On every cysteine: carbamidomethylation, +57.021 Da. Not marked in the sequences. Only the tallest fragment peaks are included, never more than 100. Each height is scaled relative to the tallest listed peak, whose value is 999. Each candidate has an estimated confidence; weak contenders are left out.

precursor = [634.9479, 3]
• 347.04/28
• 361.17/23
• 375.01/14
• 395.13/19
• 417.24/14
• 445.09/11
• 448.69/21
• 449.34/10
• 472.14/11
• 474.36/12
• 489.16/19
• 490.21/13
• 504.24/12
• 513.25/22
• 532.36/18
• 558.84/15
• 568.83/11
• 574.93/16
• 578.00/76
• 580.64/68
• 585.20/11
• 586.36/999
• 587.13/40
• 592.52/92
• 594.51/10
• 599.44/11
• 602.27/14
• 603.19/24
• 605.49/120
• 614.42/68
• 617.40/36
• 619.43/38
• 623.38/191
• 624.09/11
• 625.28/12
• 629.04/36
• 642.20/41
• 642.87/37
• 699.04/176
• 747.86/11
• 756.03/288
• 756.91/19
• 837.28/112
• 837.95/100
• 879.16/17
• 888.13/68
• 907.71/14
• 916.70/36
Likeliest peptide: AGTYNLEEENYSHGYR (confident, 99%)
Theoretical neutral mass: 1901.8180 Da
Mass error: +2.0 ppm
Observed mass: 1901.822 Da
Labelled peaks:
586.36 y14-18(3+)
756.03 y12(2+)
699.04 y11(2+)
605.49 y15-18(3+)
837.28 y13(2+)
592.52 y14(3+)
578.00 y9(2+)
888.13 y14(2+)
642.20 y10(2+)
619.43 y5
629.04 precursor-18(3+)
916.70 y15(2+)
603.19 b6-17
513.25 y8(2+)
448.69 y7(2+)

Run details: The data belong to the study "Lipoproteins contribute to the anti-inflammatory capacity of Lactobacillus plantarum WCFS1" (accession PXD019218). Sample species: Lactiplantibacillus plantarum WCFS1. Experimental condition: strain: WCFS1; material: culture supernatant proteins; medium: chemically defined medium; extract: TCA precipitation, SDS-PAGE gel slices; genotype: lgt deletion mutant; fraction: gel slice 5. Protein cleavage by trypsin. Precursors were fragmented using CID; instrument: LTQ Orbitrap. Fragment m/z values are accurate only to about 0.5.